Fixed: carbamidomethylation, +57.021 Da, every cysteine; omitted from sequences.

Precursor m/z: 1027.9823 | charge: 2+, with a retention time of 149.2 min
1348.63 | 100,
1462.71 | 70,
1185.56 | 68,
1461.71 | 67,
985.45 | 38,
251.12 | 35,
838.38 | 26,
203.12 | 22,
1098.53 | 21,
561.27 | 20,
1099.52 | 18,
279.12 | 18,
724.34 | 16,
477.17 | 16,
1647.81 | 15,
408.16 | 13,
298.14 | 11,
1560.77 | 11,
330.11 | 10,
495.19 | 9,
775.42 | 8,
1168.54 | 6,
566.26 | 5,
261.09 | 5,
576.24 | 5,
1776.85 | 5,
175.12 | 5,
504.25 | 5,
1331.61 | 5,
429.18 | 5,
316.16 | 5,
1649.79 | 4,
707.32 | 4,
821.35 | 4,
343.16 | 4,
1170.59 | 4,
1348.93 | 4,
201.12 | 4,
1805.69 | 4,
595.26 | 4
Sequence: FMESVIYSLFNYGSNQR
Confidence: 0.99
Modifications: none | Chemical formula: C93H135N23O28S | Monoisotopic mass: 2053.9568 Da | Precursor mass error: -3.3 ppm | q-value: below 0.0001 | Neutral mass: 2053.950 Da | Order not fixed by the main ion series: F1-M2, S14-Q16
Annotation:
1348.63 | 100 (y11),
1462.71 | 70 (y12 M+1),
1185.56 | 68 (y10),
1461.71 | 67 (y12),
985.45 | 38 (y8),
251.12 | 35 (a2),
838.38 | 26 (y7),
203.12 | 22 (?),
1098.53 | 21 (y9),
561.27 | 20 (y5),
1099.52 | 18 (?),
279.12 | 18 (b2),
724.34 | 16 (y6),
477.17 | 16 (b4-H2O),
1647.81 | 15 (y14),
408.16 | 13 (b3),
298.14 | 11 (?),
1560.77 | 11 (y13),
330.11 | 10 (?),
495.19 | 9 (b4),
775.42 | 8 (?),
1168.54 | 6 (y10-NH3),
566.26 | 5 (?),
261.09 | 5 (int(ME)),
576.24 | 5 (b5-H2O),
1776.85 | 5 (y15),
175.12 | 5 (y1),
504.25 | 5 (y4),
1331.61 | 5 (?),
429.18 | 5 (?),
316.16 | 5 (?),
1649.79 | 4 (?),
707.32 | 4 (?),
821.35 | 4 (y7-NH3),
343.16 | 4 (?),
1170.59 | 4 (?),
1348.93 | 4 (?),
201.12 | 4 (int(SL)),
1805.69 | 4 (?),
595.26 | 4 (?)

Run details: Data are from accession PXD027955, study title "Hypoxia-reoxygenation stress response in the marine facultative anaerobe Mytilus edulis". The sample analysed here came from Mytilus edulis. Sample details: material: digestive gland mitochondria; extract: phosphoprotein enrichment; treatment: hypoxia-reoxygenation (10 min anoxia, 15 min reoxygenation). The protease used was trypsin. Mass spectrometer: Q Exactive.